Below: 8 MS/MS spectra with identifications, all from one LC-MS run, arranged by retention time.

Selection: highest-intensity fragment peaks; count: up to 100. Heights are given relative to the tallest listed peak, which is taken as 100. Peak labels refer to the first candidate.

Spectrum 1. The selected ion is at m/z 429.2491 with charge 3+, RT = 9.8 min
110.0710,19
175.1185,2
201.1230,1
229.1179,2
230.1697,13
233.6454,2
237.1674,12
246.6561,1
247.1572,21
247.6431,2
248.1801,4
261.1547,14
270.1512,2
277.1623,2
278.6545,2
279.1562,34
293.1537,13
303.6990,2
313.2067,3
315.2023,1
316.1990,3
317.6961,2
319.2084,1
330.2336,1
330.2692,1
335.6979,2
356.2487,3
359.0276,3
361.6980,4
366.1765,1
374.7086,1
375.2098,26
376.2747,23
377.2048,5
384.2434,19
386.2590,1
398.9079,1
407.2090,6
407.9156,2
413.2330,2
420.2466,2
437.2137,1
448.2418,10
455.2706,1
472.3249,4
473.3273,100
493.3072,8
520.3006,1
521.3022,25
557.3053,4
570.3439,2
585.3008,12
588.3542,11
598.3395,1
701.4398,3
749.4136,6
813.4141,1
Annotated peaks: y1 +K[+229.1629] = 376.2747 | y2 +P = 473.3273 | y2(2+) = 237.1674 | y3 +D = 588.3542 | y4 +L = 701.4398 | y6(2+) +AH = 455.2706 | b1 +[+229.1629]-M[+15.9949] = 377.2048 | b2 +A = 448.2418 | b3 +H = 585.3008 | b3(2+) = 293.1537 | b5 +LD = 813.4141 | b5(2+) = 407.2090 | y3-18 = 570.3439 | b2-64 = 384.2434 | b3-64 = 521.3022 | b5-64 = 749.4136 | a2 = 420.2466 | a3 = 557.3053 | precursor-64(3+) = 407.9156 | internal-LD-28 = 201.1230 | internal-LD = 229.1179 | internal-HLD = 366.1765 | internal-AHLD = 437.2137 | H immonium = 110.0710 | whole tag = 230.1697
Proposed peptides:
#1 [+229.1629]-M[+15.9949]AHLDPK[+229.1629] (very strong, 99%)
Backbone bonds with an ion: 6 of 6
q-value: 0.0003
Source protein: Threonine dehydratase (CTHT_0048140, G0SAX5)
Stretches of unproven order: none

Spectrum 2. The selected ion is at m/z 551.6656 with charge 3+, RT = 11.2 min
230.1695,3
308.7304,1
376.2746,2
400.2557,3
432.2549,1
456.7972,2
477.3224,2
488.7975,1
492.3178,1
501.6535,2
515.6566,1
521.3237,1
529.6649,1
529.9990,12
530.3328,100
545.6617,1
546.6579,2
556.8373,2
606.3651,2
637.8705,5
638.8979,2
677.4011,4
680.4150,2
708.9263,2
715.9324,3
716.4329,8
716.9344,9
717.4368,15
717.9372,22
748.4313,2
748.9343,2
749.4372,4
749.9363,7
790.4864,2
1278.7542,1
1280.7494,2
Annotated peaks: y1 +K[+229.1629] = 376.2746 | y2 +T = 477.3224 | y3 +E = 606.3651 | y4 +A = 677.4011 | y5 +I = 790.4864 | y7(2+) +K[+229.1629]E = 638.8979 | b3(2+) +[+229.1629]-M[+15.9949]K[+229.1629]E = 432.2549 | b4(2+) +I = 488.7975 | b2-17 = 717.4368 | precursor-64(3+) = 530.3328 | precursor-18(3+) = 545.6617 | whole tag = 230.1695
Proposed peptides:
#1 [+229.1629]-M[+15.9949]K[+229.1629]EIAETK[+229.1629] (strong, 90%)
Backbone bonds with an ion: 6 of 7
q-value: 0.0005
Source protein: Ribosome-associated molecular chaperone SSB1 (SSB1, G0SCU5)
Stretches of unproven order: K2-E3

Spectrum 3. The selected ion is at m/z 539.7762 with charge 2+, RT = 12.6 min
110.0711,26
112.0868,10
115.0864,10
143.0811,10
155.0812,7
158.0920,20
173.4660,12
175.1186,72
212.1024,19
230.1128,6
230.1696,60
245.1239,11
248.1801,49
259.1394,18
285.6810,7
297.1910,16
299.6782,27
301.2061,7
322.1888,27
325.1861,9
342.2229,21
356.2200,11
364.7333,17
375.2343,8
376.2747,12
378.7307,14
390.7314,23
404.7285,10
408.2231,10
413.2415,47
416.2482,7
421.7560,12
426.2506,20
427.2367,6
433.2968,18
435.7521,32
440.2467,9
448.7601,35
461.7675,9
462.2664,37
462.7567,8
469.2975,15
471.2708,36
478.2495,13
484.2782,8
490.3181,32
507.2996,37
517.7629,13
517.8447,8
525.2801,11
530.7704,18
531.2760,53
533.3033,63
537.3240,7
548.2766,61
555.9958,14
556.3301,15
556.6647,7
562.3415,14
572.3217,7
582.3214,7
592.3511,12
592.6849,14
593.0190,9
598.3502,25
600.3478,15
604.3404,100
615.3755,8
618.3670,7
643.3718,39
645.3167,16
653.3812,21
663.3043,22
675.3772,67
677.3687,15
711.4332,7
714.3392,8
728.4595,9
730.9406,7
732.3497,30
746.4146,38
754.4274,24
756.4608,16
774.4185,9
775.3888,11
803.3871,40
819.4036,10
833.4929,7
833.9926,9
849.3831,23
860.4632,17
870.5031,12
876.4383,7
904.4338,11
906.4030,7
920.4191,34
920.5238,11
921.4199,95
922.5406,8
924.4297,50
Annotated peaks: y1 +R = 175.1186 | y5 = 548.2766 | y6 +D = 663.3043 | b1 +[+229.1629]-W = 416.2482 | b2 +D = 531.2760 | b3 +N = 645.3167 | b4 +S = 732.3497 | b5 +A = 803.3871 | b6 +T = 904.4338 | y1-17 = 158.0920 | y2-17 = 259.1394 | b4-18 = 714.3392 | a5 = 775.3888 | a6 = 876.4383 | precursor-18(2+) = 530.7704 | R-17 immonium = 112.0868 | whole tag = 230.1696
Proposed peptides:
#1 [+229.1629]-WDNSATR (very strong, 99%)
Backbone bonds with an ion: 6 of 6
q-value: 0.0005
Source protein: Cinnamyl-alcohol dehydrogenase-like protein (CTHT_0001570, G0RZ36)
Stretches of unproven order: none

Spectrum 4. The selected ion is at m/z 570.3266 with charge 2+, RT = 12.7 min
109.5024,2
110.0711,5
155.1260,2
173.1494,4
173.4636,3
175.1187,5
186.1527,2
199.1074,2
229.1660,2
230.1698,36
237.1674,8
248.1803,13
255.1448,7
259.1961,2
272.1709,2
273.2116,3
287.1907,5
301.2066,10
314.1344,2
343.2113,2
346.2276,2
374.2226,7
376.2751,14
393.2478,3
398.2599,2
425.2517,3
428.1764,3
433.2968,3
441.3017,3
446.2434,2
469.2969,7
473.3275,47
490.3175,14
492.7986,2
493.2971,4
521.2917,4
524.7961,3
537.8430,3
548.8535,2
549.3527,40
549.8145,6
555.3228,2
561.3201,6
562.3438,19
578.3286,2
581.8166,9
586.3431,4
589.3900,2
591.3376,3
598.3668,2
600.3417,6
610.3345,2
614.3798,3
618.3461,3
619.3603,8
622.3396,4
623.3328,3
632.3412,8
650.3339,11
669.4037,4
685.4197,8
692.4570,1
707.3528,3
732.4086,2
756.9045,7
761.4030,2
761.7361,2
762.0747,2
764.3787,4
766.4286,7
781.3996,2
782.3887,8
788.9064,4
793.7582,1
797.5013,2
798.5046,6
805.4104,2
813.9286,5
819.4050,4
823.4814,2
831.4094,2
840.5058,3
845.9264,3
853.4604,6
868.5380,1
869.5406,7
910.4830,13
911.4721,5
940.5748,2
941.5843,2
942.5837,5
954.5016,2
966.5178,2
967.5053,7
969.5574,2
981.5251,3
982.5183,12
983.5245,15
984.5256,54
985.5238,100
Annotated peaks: y1 +K[+229.1629] = 376.2751 | y2 +G = 433.2968 | y3 +G = 490.3175 | y4 +E = 619.3603 | y5 +F = 766.4286 | y6 +S = 853.4604 | b1 +[+229.1629]-G = 287.1907 | b2 +S = 374.2226 | b3 +F = 521.2917 | b4 +E = 650.3339 | b5 +G = 707.3528 | b6 +G = 764.3787 | a1 = 259.1961 | a2 = 346.2276 | a3 = 493.2971 | a4 = 622.3396 | precursor-18(2+) = 561.3201 | whole tag = 230.1698
Proposed peptides:
#1 [+229.1629]-GSFEGGK[+229.1629] (strong, 90%)
Backbone bonds with an ion: 6 of 6
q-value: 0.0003
Source protein: Pyrroloquinoline quinone-dependent pyranose dehydrogenase beta-propeller domain-containing protein (CTHT_0064430, G0SEP0)
Stretches of unproven order: none

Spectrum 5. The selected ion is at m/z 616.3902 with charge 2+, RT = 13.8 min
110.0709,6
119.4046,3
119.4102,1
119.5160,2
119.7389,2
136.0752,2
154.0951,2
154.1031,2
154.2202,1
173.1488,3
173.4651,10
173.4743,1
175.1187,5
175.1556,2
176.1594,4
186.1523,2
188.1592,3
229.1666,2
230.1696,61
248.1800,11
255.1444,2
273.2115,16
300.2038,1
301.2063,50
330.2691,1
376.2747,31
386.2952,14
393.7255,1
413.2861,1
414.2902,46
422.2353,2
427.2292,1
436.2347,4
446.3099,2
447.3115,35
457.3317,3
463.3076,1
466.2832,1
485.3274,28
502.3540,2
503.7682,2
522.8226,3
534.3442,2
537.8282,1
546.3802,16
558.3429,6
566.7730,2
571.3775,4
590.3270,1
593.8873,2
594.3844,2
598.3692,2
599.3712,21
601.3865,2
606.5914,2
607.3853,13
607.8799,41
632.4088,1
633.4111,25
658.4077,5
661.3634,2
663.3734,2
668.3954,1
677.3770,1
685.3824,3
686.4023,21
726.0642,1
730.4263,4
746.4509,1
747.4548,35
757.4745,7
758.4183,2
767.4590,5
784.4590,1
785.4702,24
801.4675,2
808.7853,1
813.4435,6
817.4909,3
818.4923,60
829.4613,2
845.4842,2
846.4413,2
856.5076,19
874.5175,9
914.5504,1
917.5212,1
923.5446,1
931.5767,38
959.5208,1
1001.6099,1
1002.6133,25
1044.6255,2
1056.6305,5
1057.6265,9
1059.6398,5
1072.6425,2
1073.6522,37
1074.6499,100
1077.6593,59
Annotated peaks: y1 +K[+229.1629] = 376.2747 | y2 +A = 447.3115 | y3 +V = 546.3802 | y4 +S = 633.4111 | y5 +N = 747.4548 | y6 +A = 818.4923 | y7 +I = 931.5767 | b1 +[+229.1629]-A = 301.2063 | b2 +I = 414.2902 | b3 +A = 485.3274 | b4 +N = 599.3712 | b5 +S = 686.4023 | b6 +V = 785.4702 | b7 +A = 856.5076 | y5-17 = 730.4263 | y6-17 = 801.4675 | y7-17 = 914.5504 | b5-18 = 668.3954 | b6-18 = 767.4590 | a1 = 273.2115 | a2 = 386.2952 | a3 = 457.3317 | a4 = 571.3775 | a5 = 658.4077 | a6 = 757.4745 | precursor-18(2+) = 607.3853 | precursor-17(2+) = 607.8799 | whole tag = 230.1696
Proposed peptides:
#1 [+229.1629]-AIANSVAK[+229.1629] (very strong, 99%)
Backbone bonds with an ion: 7 of 7
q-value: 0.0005
Source protein: Peptide hydrolase (CTHT_0000910, G0RYX4)
Stretches of unproven order: none

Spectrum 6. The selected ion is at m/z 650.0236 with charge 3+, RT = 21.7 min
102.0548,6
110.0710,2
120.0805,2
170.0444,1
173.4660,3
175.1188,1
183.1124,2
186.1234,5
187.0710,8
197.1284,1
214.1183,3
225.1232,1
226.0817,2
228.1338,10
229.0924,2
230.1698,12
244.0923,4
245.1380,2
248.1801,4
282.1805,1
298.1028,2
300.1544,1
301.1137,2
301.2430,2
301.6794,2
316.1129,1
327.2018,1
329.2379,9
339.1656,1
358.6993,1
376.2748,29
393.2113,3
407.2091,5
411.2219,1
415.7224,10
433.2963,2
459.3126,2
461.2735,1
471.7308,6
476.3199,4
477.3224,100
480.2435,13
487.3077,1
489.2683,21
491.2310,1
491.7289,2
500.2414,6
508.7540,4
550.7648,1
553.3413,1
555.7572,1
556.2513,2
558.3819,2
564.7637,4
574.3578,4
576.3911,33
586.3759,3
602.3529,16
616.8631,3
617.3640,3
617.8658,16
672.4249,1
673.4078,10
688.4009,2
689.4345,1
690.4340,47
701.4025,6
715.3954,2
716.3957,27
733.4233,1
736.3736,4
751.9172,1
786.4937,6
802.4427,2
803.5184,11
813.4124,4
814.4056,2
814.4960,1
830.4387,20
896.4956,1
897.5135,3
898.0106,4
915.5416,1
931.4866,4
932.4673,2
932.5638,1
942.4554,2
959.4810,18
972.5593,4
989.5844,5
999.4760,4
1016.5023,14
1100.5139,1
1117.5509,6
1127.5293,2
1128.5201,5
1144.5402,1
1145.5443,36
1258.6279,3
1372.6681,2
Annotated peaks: y1 +K[+229.1629] = 376.2748 | y2 +T = 477.3224 | y3 +V = 576.3911 | y4 +N = 690.4340 | y5 +L = 803.5184 | y6 +E = 932.5638 | y7 +G = 989.5844 | b1 +[+229.1629]-V = 329.2379 | b2 +C[+57.0215] = 489.2683 | b3 +L = 602.3529 | b4 +N = 716.3957 | b5 +N = 830.4387 | b6 +E = 959.4810 | b7 +G = 1016.5023 | b8 +E = 1145.5443 | b9 +L = 1258.6279 | b10 +N = 1372.6681 | y2-18 = 459.3126 | y3-18 = 558.3819 | y4-18 = 672.4249 | y4-17 = 673.4078 | y5-17 = 786.4937 | y6-17 = 915.5416 | y7-17 = 972.5593 | b5-17 = 813.4124 | b6-17 = 942.4554 | b7-17 = 999.4760 | b8-18 = 1127.5293 | b8-17 = 1128.5201 | a1 = 301.2430 | a2 = 461.2735 | a3 = 574.3578 | a4 = 688.4009 | a5 = 802.4427 | a6 = 931.4866 | a8 = 1117.5509 | internal-NV-28 = 186.1234 | internal-EG = 187.0710 | internal-NV = 214.1183 | internal-NE-18 = 226.0817 | internal-LN = 228.1338 | internal-NN = 229.0924 | internal-NE = 244.0923 | internal-EGE-18 = 298.1028 | internal-GEL = 300.1544 | internal-NEG = 301.1137 | internal-EGE = 316.1129 | internal-LNV = 327.2018 | E immonium = 102.0548 | whole tag = 230.1698
Proposed peptides:
#1 [+229.1629]-VC[+57.0215]LNNEGELNVTK[+229.1629] (very strong, 99%)
Backbone bonds with an ion: 12 of 12
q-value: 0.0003
Source protein: Uncharacterized protein (CTHT_0028760, G0S7T6)
Stretches of unproven order: none

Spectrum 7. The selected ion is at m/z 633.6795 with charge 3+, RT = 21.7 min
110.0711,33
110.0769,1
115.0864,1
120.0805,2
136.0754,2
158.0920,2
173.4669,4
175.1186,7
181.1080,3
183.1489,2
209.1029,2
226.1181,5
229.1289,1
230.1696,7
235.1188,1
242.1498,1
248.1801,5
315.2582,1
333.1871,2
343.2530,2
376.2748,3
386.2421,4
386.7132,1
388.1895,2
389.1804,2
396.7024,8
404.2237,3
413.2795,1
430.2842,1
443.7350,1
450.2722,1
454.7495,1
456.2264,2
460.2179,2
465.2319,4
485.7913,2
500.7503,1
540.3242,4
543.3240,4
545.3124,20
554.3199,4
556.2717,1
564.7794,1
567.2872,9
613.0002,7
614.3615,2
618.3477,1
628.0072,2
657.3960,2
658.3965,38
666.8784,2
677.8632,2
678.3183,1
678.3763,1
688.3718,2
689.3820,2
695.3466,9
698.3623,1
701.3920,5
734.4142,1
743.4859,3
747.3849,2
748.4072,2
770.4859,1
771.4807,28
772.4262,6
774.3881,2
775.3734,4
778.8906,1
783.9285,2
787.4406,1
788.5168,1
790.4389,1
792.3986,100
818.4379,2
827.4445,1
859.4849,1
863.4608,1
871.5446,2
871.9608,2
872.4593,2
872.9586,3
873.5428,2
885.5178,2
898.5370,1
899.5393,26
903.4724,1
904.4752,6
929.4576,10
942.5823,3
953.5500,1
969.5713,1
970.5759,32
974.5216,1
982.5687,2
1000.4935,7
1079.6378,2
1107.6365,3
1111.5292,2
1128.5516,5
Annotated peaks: y1 +R = 175.1186 | y3 +SA = 333.1871 | y4 +A = 404.2237 | y5 +Y = 567.2872 | y6 +Q = 695.3466 | y7 +P = 792.3986 | y7(2+) = 396.7024 | y8 +H = 929.4576 | y8(2+) = 465.2319 | y9 +A = 1000.4935 | y9(2+) = 500.7503 | y10 +Q = 1128.5516 | y10(2+) = 564.7794 | y12(2+) +LI = 677.8632 | y14(2+) +SD = 778.8906 | b1 +[+229.1629]-L = 343.2530 | b2 +S = 430.2842 | b3 +D = 545.3124 | b4 +L = 658.3965 | b5 +I = 771.4807 | b6 +Q = 899.5393 | b7 +A = 970.5759 | b8 +H = 1107.6365 | b8(2+) = 554.3199 | b10(2+) +PQ = 666.8784 | b11(2+) +Y = 748.4072 | b12(2+) +A = 783.9285 | b13(2+) +S = 827.4445 | y1-17 = 158.0920 | y2-17 = 229.1289 | y6-17 = 678.3183 | y7-18 = 774.3881 | y7-17 = 775.3734 | y7-17(2+) = 388.1895 | y8-18(2+) = 456.2264 | y10-17 = 1111.5292 | y10-17(2+) = 556.2717 | b7-17 = 953.5500 | b13-18(2+) = 818.4379 | a1 = 315.2582 | a5 = 743.4859 | a6 = 871.5446 | a7 = 942.5823 | a8 = 1079.6378 | precursor-17(3+) = 628.0072 | internal-AH-28 = 181.1080 | internal-AH = 209.1029 | internal-PQ = 226.1181 | internal-HP = 235.1188 | internal-IQ = 242.1498 | internal-PQY = 389.1804 | internal-PQYA = 460.2179 | H immonium = 110.0711 | Y immonium = 136.0754 | whole tag = 230.1696
Proposed peptides:
#1 [+229.1629]-LSDLIQAHPQYASAR (very strong, 99%)
Backbone bonds with an ion: 14 of 14
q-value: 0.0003
Source protein: Uncharacterized protein (CTHT_0002710, G0RZE8)
Stretches of unproven order: none

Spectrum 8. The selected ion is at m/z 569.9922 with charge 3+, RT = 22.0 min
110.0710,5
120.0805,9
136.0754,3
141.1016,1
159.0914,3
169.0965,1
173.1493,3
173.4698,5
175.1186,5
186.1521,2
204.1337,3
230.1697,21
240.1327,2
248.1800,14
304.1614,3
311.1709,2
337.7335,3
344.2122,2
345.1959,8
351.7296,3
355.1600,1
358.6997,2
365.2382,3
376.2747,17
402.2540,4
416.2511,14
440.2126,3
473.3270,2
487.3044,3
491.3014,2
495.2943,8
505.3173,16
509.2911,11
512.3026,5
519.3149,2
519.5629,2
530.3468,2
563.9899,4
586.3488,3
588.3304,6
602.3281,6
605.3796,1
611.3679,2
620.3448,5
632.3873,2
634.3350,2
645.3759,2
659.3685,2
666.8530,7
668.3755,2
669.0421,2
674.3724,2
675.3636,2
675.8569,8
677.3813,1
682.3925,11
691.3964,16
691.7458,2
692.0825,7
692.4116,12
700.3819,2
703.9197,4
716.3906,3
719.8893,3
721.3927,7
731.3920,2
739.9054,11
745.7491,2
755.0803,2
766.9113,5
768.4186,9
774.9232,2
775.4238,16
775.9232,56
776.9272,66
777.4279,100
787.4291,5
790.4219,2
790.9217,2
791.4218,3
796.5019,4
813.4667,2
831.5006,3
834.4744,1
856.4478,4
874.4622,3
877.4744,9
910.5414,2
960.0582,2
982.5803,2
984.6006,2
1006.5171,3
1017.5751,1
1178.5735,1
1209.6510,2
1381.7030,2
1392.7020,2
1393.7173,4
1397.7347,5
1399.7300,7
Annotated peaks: y1 +K[+229.1629] = 376.2747 | y2 +E = 505.3173 | y3 +W = 691.3964 | y4 +W = 877.4744 | y5 +E = 1006.5171 | y6(2+) +K[+229.1629] = 682.3925 | b1 +[+229.1629]-D = 345.1959 | b2(2+) +K[+229.1629] = 351.7296 | b3 +E = 831.5006 | b3(2+) = 416.2511 | b4 +W = 1017.5751 | b4(2+) = 509.2911 | b5(2+) +W = 602.3281 | b6(2+) +E = 666.8530 | y2-18 = 487.3044 | y3-17 = 674.3724 | precursor-18(3+) = 563.9899 | W immonium = 159.0914 | whole tag = 230.1697
Proposed peptides:
#1 [+229.1629]-DK[+229.1629]EWWEK[+229.1629] (very strong, 99%)
Backbone bonds with an ion: 6 of 6
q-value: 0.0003
Source protein: Translocation protein (Sec66)-like protein (CTHT_0009430, G0S0B5)
Stretches of unproven order: none

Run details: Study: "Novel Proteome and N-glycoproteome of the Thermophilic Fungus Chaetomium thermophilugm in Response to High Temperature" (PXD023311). Source organism: Thermochaetoides thermophila. Sample conditions: strain: CGMCC 3.17990; material: mycelium; medium: CCM medium; time: 3 days growth; temperature: 30, 50 and 55 °C mixed in one TMT set; fraction: 18. The sample was digested using trypsin. Recorded with HCD fragmentation (instrument: Q Exactive Plus).